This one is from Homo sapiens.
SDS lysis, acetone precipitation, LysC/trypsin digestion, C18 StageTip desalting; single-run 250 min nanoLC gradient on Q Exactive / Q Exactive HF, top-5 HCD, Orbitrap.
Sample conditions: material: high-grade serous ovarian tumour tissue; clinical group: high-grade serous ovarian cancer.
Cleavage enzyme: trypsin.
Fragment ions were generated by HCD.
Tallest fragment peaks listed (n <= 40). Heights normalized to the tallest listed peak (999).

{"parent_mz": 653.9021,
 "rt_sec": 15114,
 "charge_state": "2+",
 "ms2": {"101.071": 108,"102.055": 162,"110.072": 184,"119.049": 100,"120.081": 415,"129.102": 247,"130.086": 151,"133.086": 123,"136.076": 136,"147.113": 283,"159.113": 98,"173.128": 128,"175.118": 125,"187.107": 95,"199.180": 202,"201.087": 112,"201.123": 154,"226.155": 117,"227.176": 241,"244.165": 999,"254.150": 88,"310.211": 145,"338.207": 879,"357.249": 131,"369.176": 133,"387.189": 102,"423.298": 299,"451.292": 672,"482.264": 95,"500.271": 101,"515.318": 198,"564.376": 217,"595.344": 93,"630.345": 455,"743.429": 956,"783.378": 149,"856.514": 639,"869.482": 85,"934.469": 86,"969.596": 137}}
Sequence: (-17.03)-QLLLLLDASLPK
Confidence: secure
Formula: C62H107N13O17
Protein: TPR and ankyrin repeat-containing protein 1 (TRANK1, O15050)
Neutral mass: 1305.790 Da
Stretches of unproven order: Q1-L3, A8-S9
Peak annotations:
147.11 → y1
244.17 → y2
357.25 → y3
515.32 → y5
630.35 → y6
743.43 → y7
856.51 → y8
969.60 → y9
338.21 → b3
451.29 → b4
564.38 → b5
129.10 → y1-H2O
130.09 → y1-NH3
226.16 → y2-H2O
310.21 → a3
423.30 → a4
173.13 → internal SL-CO
199.18 → internal LL-CO
201.12 → internal SL
227.18 → internal LL
387.19 → internal LDAS
101.07 → imm Q